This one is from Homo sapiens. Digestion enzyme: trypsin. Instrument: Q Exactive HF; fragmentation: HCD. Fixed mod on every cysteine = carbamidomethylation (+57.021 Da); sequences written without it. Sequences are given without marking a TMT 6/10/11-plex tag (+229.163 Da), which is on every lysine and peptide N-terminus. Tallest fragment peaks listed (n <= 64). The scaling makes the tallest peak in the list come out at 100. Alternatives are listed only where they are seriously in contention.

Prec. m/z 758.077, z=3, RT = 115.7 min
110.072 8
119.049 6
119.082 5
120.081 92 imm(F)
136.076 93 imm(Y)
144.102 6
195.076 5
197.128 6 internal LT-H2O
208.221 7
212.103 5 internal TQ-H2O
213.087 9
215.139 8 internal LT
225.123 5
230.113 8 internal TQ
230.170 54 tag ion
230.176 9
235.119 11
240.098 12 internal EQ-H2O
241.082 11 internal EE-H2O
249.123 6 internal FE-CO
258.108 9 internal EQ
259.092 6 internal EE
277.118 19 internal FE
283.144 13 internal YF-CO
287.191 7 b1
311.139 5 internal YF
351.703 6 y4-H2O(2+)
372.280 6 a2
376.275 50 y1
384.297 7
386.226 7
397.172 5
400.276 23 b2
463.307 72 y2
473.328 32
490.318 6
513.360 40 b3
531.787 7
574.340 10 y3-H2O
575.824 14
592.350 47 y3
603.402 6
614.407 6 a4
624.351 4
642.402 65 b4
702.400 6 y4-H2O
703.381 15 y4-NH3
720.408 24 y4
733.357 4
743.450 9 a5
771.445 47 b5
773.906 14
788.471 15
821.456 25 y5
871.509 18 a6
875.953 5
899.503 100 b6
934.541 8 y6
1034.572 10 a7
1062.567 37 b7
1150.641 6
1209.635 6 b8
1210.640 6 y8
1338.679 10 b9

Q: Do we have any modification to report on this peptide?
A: Modifications to report: none.

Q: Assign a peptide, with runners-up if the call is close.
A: GLLEEQYFELTQESK
How sure: 99%
Alternatives: none

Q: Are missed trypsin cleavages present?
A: The peptide contains none.

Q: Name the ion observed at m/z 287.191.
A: Peak at m/z 287.191, assigned b1: the first residue (G), charge 1+.

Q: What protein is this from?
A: Rho-associated protein kinase 1 (ROCK1, Q13464), residues 907 to 921.

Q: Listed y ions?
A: y1, y2, y3, y4, y5, y6 and y8.